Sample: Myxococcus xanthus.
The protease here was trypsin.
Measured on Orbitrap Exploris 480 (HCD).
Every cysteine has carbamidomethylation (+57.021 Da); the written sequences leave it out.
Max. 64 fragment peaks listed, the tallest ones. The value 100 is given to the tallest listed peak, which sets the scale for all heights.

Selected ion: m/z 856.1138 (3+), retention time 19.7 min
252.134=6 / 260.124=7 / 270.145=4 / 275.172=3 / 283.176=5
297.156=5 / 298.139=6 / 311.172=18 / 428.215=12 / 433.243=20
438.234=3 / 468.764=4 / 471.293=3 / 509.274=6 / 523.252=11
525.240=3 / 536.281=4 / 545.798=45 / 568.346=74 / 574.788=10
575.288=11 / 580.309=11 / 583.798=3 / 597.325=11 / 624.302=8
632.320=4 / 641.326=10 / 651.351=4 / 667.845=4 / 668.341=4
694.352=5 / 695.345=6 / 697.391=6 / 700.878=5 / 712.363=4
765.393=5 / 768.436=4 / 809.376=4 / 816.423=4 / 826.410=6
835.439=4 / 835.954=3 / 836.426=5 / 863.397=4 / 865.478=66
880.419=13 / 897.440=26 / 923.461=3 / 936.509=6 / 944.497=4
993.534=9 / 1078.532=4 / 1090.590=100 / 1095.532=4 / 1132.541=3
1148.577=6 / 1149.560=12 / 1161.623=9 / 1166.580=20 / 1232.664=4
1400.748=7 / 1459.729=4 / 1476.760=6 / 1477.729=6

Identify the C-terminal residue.
Lysine (K)

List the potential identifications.
LNAENVANAPTAPAAAPGAPAEPPVQK
Estimated probability: 0.99
Other contenders: nothing close

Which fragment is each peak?
- 252.134: int(APT-H2O)
- 270.145: int(APT)
- 275.172: y2
- 297.156: int(AAPG)
- 298.139: int(PAE)
- 311.172: int(APAA)
- 428.215: b4
- 433.243: y8(2+)
- 438.234: int(PTAPA)
- 468.764: y9(2+)
- 471.293: y4
- 509.274: int(PTAPAA)
- 523.252: int(PGAPAE)
- 525.240: b5-NH3
- 545.798: y11(2+)
- 568.346: y5
- 624.302: b6-NH3
- 641.326: b6
- 694.352: b7-H2O
- 695.345: b7-NH3
- 697.391: y6
- 700.878: y15(2+)
- 712.363: b7
- 768.436: y7
- 809.376: b8-NH3
- 826.410: b8
- 835.439: y18(2+)
- 865.478: y8
- 880.419: b9-NH3
- 897.440: b9
- 936.509: y9
- 993.534: y10
- 1078.532: b11-NH3
- 1090.590: y11
- 1095.532: b11
- 1148.577: b12-H2O
- 1149.560: b12-NH3
- 1161.623: y12
- 1166.580: b12
- 1232.664: y13
- 1400.748: y15
- 1459.729: b16-NH3
- 1476.760: b16

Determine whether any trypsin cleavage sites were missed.
Zero missed sites.

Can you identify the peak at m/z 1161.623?
The signal at m/z 1161.623 corresponds to y12, namely the last 12 residues (APGAPAEPPVQK), charge 1+.

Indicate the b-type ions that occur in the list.
b4, b6, b7, b8, b9, b11, b12 and b16.